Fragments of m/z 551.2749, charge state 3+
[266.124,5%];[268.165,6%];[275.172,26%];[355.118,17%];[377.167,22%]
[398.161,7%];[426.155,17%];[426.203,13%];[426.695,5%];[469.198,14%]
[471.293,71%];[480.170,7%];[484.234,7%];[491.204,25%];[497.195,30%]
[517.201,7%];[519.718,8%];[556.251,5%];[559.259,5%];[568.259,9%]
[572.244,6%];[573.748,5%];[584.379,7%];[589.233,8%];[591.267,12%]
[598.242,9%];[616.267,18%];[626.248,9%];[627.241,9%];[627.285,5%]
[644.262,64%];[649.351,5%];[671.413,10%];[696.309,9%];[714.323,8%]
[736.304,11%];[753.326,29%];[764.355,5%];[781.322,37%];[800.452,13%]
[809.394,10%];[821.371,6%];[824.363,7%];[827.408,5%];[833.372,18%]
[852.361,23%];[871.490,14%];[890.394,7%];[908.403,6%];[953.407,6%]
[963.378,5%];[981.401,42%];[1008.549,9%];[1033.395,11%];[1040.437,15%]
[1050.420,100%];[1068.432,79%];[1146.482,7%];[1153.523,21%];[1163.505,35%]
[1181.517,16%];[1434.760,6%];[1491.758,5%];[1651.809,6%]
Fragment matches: 1050.420: b10-H2O | 1068.432: b10 | 471.293: y5 | 644.262: b6 | 981.401: b9 | 781.322: b7 | 1163.505: b11-H2O | 497.195: b5 | 753.326: a7 | 275.172: y3 | 491.204: b9(2+) | 852.361: b8 | 1153.523: a11 | 616.267: a6 | 355.118: b3 | 426.155: b4 | 1181.517: b11 | 1040.437: a10 | 871.490: y9 | 469.198: a5 | 800.452: y8 | 591.267: b11(2+) | 671.413: y7 | 1008.549: y10 | 626.248: b6-H2O | 824.363: a8 | 584.379: y6 | 398.161: a4 | 953.407: a9 | 268.165: PVA internal | 1651.809: precursor | 1434.760: y14 | 266.124: GHA internal | 1491.758: y15 | 649.351: y13(2+)
Suggested sequence: C(+57.02)GHAAFHAESIPVAGK (confidence 99%)
Formula: C72H110N22O21S | Calculated monoisotopic mass: 1650.7937 Da | Mass error: +5.6 ppm | Intensity explained: 77% | Order taken from the database: P12-V13, A14-K16

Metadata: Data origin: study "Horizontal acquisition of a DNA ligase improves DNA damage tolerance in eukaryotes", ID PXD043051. Sample organism: Adineta vaga. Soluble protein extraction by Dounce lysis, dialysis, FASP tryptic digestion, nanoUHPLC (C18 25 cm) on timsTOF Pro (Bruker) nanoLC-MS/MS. The sample: material: whole animal soluble protein extract. The protein sample was treated with trypsin for digestion. Data acquired on timsTOF Pro.